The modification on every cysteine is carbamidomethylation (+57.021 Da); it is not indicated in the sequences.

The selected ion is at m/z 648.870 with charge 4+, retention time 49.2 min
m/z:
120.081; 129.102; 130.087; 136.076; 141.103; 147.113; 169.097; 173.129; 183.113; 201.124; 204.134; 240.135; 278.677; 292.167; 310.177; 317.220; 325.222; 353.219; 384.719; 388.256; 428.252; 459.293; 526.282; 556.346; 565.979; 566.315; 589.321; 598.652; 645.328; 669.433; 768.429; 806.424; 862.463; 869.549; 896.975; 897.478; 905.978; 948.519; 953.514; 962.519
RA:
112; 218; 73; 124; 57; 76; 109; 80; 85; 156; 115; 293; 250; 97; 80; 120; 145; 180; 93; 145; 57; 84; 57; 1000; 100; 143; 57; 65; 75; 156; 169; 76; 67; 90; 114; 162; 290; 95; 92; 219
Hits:
1. [-17.0265]-QLYKELGFKRYNSLSILPAALGK (90%)
Chemical formula: C122H194N30O32 | Monoisotopic mass: 2591.4475 Da | Share of listed intensity explained: 81% | Cleavages seen: 10 of 22 | Source protein: Prostamide/prostaglandin F synthase (PRXL2B, Q8TBF2) | Location: 98-120 | Organism: Homo sapiens | Measured neutral mass: 2591.451 Da | Residues the ladder does not order: Q1-E5, L6-L14
Matched peaks:
* 120.081 = F immonium
* 129.102 = y1-18
* 130.087 = y1-17
* 136.076 = Y immonium
* 141.103 = internal PA-28
* 147.113 = y1
* 169.097 = internal PA
* 173.129 = internal SL-28
* 183.113 = internal SL-18
* 201.124 = internal SL
* 204.134 = y2
* 240.135 = internal PAA
* 278.677 = y6(2+)
* 292.167 = internal YK
* 317.220 = y3
* 353.219 = internal LPAA
* 388.256 = y4
* 428.252 = internal KELG
* 459.293 = y5
* 556.346 = y6
* 645.328 = b5
* 669.433 = y7
* 862.463 = b14(2+)
* 869.549 = y9
* 896.975 = b15-18(2+)
* 897.478 = b15-18(2+) iso1
* 905.978 = b15(2+)
* 953.514 = b16-18(2+)
* 962.519 = b16(2+)

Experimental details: Material from Homo sapiens was analysed. Protein cleavage by trypsin. Precursor fragmentation: HCD.